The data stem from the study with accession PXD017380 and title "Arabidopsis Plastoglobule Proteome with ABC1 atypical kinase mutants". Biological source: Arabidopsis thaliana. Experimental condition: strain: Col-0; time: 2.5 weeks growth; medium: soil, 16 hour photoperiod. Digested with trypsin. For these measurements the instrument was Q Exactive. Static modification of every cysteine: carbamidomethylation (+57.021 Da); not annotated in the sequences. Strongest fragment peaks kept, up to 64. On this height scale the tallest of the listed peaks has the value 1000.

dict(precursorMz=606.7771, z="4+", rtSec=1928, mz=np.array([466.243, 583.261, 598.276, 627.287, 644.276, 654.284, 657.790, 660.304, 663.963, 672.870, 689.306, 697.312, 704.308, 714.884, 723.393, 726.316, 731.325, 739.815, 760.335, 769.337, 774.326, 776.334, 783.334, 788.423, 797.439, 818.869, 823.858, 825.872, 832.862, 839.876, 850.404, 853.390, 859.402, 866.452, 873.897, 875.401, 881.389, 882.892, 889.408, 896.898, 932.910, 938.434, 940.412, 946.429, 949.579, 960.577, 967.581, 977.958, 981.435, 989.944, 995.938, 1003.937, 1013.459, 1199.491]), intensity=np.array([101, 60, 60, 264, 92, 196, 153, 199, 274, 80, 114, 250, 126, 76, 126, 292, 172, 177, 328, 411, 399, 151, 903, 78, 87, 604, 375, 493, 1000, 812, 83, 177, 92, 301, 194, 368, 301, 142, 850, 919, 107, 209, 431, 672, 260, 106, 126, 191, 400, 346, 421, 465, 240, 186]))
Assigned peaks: none made
Top candidate: unknown